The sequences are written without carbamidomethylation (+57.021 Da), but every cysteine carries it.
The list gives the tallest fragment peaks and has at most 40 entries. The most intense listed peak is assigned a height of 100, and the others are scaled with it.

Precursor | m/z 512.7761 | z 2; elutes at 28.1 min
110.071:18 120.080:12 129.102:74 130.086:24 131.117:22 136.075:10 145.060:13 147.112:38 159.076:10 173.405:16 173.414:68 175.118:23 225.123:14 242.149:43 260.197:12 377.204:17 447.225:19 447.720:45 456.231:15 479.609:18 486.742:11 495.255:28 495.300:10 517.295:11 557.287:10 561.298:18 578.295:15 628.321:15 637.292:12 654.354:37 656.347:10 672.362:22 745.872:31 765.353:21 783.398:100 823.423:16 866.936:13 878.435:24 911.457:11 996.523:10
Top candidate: LQEHEQIK
Match probability: 99%
Theoretical neutral mass: 1023.5349 Da | Protein: Eukaryotic translation initiation factor 3 subunit A (EIF3A, Q14152) | Location: 625-632 | Taxon: Homo sapiens | Observed mass: 1023.538 Da | Stretches of unproven order: none
Explained peaks: immonium H at 110.071, y1-18 at 129.102, y1-17 at 130.086, y1 at 147.112, b2-17 at 225.123, b2 at 242.149, y2 at 260.197, y7-18(2+) at 447.225, y7-17(2+) at 447.720, y7(2+) at 456.231, y4 at 517.295, b5 at 637.292, y5 at 654.354, b6 at 765.353, y6 at 783.398, b7 at 878.435, y7 at 911.457

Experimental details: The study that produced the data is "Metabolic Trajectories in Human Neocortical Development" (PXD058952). The sample was obtained from Homo sapiens. Proteolysis was carried out with trypsin. MS2 spectra: HCD, acquired on Orbitrap Fusion.